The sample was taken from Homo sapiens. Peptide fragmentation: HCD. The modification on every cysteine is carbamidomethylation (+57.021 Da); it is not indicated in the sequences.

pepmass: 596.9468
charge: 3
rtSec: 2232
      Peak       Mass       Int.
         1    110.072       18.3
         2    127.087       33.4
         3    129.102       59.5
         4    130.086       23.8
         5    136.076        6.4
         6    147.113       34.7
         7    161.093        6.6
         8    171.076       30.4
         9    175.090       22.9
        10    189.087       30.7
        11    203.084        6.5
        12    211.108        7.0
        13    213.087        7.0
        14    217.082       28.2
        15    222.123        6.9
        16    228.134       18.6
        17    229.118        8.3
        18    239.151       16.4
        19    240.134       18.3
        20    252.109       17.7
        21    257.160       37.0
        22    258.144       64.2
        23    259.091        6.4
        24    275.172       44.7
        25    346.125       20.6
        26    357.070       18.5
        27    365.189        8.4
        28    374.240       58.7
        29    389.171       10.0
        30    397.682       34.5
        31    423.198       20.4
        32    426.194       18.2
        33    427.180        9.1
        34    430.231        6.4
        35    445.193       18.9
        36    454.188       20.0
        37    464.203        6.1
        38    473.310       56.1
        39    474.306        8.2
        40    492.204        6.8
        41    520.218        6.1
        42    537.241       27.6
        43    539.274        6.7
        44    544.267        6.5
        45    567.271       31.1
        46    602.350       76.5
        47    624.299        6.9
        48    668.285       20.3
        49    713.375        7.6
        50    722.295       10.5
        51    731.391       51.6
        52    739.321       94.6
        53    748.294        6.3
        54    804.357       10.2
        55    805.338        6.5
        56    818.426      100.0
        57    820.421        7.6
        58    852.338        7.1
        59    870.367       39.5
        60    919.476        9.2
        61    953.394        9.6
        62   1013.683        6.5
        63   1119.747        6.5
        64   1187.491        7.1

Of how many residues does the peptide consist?
Residues: 16.

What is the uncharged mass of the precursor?
1787.819 Da = 3 × (m/z − 1.00728).

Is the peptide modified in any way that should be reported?
No modification to report.

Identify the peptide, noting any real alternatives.
1. AMNHLGDMTSEEVVQK	99%

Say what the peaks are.
147.113 y1 | 275.172 y2 | 374.240 y3 | 473.310 y4 | 602.350 y5 | 731.391 y6 | 818.426 y7 | 919.476 y8 | 203.084 b2 | 454.188 b4 | 567.271 b5 | 624.299 b6 | 739.321 b7 | 870.367 b8 | 1187.491 b11 | 129.102 y1-H2O | 130.086 y1-NH3 | 257.160 y2-H2O | 258.144 y2-NH3 | 713.375 y6-H2O | 722.295 b7-NH3 | 953.394 b9-H2O | 175.090 a2 | 426.194 a4 | 539.274 a5 | 161.093 TS-CO internal | 171.076 TS-H2O internal | 189.087 TS internal | 211.108 EV-H2O internal | 217.082 SE internal | 228.134 VQ internal | 229.118 EV internal | 252.109 NH internal | 259.091 EE internal | 346.125 SEE internal | 423.198 HLGD internal | 445.193 SEEV internal | 110.072 Imm-H

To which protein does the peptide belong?
Cathepsin K (CTSK, P43235), residues 74 to 89.

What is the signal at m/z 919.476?
The peak at m/z 919.476 belongs to y8, i.e. the last 8 residues (TSEEVVQK), charge 1+.

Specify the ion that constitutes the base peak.
m/z 818.426 is y7: the last 7 residues (SEEVVQK), charge 1+.

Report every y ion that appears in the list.
y1, y2, y3, y4, y5, y6, y7 and y8.